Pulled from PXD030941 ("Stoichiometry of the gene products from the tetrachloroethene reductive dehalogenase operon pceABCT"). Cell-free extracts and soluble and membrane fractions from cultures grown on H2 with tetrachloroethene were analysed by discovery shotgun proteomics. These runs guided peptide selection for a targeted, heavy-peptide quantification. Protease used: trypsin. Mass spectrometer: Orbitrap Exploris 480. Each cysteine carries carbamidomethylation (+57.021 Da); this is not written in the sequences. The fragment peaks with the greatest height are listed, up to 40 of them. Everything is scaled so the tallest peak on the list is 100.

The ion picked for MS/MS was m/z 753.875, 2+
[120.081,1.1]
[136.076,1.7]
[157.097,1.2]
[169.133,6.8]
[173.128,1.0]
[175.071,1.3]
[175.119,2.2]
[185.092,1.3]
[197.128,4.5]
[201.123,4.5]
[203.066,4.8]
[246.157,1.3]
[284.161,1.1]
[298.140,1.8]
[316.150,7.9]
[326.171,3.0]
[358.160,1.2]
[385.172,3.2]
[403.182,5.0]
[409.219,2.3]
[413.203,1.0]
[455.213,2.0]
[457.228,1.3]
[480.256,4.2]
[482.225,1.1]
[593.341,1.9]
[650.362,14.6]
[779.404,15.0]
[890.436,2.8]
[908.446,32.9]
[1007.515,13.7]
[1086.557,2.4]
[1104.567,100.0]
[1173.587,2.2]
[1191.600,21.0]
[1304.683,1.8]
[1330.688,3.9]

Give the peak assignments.
136.08 [immonium Y], 157.10 [int SP-CO], 169.13 [int PV-CO], 173.13 [int LS-CO], 175.07 [a2], 175.12 [y1], 185.09 [int SP], 197.13 [int PV], 201.12 [int LS], 203.07 [b2], 246.16 [y2], 284.16 [int SPV], 298.14 [b3-H2O], 316.15 [b3], 326.17 [int PVE], 358.16 [int VEE], 385.17 [b4-H2O], 403.18 [b4], 409.22 [y3], 413.20 [int DLSP], 455.21 [int PVEE], 480.26 [y4], 482.23 [b5-H2O], 593.34 [y5], 650.36 [y6], 779.40 [y7], 890.44 [y8-H2O], 908.45 [y8], 1007.52 [y9], 1086.56 [y10-H2O], 1104.57 [y10], 1173.59 [y11-H2O], 1191.60 [y11], 1304.68 [y12]

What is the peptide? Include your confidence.
SDLSPVEEGLAYAR
Estimated probability: 0.99

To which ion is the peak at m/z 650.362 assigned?
The peak at m/z 650.362 belongs to y6, i.e. the last 6 residues (GLAYAR), charge 1+.

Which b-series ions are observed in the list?
b2, b3 and b4.